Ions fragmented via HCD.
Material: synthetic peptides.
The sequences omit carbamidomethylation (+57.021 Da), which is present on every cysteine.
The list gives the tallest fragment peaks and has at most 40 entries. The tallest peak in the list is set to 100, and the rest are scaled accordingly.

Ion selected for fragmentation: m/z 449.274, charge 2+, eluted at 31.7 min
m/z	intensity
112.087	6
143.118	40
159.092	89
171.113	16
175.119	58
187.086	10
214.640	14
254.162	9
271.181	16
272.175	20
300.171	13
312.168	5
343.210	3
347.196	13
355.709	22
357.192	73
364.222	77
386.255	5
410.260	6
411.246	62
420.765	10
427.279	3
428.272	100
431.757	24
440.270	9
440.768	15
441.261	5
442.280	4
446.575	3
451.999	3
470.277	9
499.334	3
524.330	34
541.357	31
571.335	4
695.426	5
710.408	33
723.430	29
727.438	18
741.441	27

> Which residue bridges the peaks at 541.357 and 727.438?
Gap of 186.081 observed, consistent with residue mass 186.079 for tryptophan (W).

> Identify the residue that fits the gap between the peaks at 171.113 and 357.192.
Taking the difference yields 186.079, in agreement with tryptophan (W), residue mass 186.079.

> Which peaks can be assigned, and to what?
175.119	y1+ +R
428.272	y3+ +PR
541.357	y4+ +L
271.181	y4++
727.438	y5+ +W
364.222	y5++
420.765	y6++ +L
171.113	b2+ +GL
357.192	b3+ +W
470.277	b4+ +L
723.430	b6+ +PR
410.260	y3-H2O+
411.246	y3-NH3+
524.330	y4-NH3+
710.408	y5-NH3+
355.709	y5-NH3++
143.118	a2+
442.280	a4+
440.270	prec-H2O++
254.162	int(PR)
272.175	int(LW-CO)
300.171	int(LW)
112.087	imm R-NH3
159.092	imm W

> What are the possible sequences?
GLWLPRR (98%)